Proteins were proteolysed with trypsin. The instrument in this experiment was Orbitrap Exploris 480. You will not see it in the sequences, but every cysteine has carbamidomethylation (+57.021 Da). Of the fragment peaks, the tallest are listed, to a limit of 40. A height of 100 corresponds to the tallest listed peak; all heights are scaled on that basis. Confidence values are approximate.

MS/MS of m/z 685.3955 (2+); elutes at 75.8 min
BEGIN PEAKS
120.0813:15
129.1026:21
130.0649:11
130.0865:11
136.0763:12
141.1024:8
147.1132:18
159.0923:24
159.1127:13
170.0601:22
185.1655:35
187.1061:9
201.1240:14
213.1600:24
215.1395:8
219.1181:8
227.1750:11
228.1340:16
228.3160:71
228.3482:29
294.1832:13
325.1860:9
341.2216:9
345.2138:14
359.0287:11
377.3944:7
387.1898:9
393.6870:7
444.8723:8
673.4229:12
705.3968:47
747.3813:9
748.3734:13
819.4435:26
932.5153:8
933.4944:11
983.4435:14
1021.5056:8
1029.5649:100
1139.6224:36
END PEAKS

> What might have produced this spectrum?
LVQPLNPNTVFK (very strong, 99%)

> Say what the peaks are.
120.08 (imm. F), 129.10 (y1-18), 130.09 (y1-17), 147.11 (y1), 185.17 (a2), 201.12 (internal TV), 213.16 (b2), 228.13 (internal VQ), 294.18 (y2), 325.19 (internal VQP), 341.22 (b3), 705.40 (y6), 819.44 (y7), 932.52 (y8), 1029.56 (y9), 1139.62 (y10-18)